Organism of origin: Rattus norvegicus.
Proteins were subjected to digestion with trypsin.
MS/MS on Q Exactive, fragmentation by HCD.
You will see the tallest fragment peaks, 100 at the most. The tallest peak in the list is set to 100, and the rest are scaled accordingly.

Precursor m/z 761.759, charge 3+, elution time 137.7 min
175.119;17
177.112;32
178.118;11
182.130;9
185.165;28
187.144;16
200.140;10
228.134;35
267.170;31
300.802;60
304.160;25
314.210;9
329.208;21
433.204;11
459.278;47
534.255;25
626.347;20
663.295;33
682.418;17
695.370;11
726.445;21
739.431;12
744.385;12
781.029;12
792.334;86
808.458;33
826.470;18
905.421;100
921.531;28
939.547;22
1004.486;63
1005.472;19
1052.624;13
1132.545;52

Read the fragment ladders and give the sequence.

The precursor ion (m/z 761.759, charge 3+) has a neutral mass of 2282.255 Da.

y ladder as read from the C-terminus, with water plus a proton (19.018) as the base:
y1 175.119: +156.101 = R
y2 304.160: +129.041 = E
y3 433.204: +129.044 = E
y4 534.255: +101.051 = T
y5 663.295: +129.040 = E
y6 792.334: +129.039 = E
y7 905.421: +113.087 = L/I
y8 1004.486: +99.065 = V
y9 1132.545: +128.059 = Q
What is left from the last y ion to MH+: 1150.72 = unidentified residues

b-ion series, N-terminus onward, starting at 1.007 (a proton):
b? 626.347: +625.340 = unidentified residues
b? 739.431: +113.084 = L/I
b? 826.470: +87.039 = S
b? 939.547: +113.077 = L/I
b? 1052.624: +113.077 = L/I

Across the two ladders, b 1052.624 to the complement of y 1132.545: 99.10 = V

Putting the steps together: [625.340 Da]LSLLVQVLEETEER. This is not a full sequence. Any L could be I.

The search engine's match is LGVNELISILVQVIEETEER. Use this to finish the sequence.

625.340 = LGVNEL (calculated 625.344)
Whole peptide: calculated 2282.237 Da, measured 2282.255.

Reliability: highly likely, 90%
What each peak is: y1 = 175.119; y2 = 304.160; y3 = 433.204; y4 = 534.255; y5 = 663.295; y6 = 792.334; y7 = 905.421; y8 = 1004.486; y9 = 1132.545; b6 = 626.347; b7 = 739.431; b8 = 826.470; b9 = 939.547; b10 = 1052.624; b8-H2O = 808.458; b9-H2O = 921.531; int(VQ-CO) = 200.140; int(VQ) = 228.134